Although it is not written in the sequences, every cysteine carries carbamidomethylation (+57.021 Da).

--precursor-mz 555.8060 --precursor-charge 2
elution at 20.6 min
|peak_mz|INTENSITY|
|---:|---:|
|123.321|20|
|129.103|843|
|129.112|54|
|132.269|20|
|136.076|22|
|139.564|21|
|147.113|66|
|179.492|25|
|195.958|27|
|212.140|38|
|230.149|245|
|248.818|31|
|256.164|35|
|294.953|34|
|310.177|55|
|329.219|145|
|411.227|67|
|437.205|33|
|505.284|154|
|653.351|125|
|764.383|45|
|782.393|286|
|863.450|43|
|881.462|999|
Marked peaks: 147.113 (y1); 310.177 (y2); 411.227 (y3); 653.351 (y5); 782.393 (y6); 881.462 (y7); 505.284 (y8^2+); 230.149 (b2); 329.219 (b3); 129.103 (y1-H2O); 764.383 (y6-H2O); 863.450 (y7-H2O); 212.140 (b2-H2O); 136.076 (Y immonium)
Sequences that fit:
1) TKVELETYK	0.99
Mass error: +0.5 ppm | Bond coverage: 7 of 8 | Source protein: RUN and FYVE domain-containing protein 1 (RUFY1, Q96T51) | Location: 382-390 | Protein's organism: Homo sapiens | Precursor neutral mass: 1109.597 Da | Residues whose order the peaks leave open: L5-E6

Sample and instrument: Source organism: Homo sapiens. Precursors were fragmented using HCD.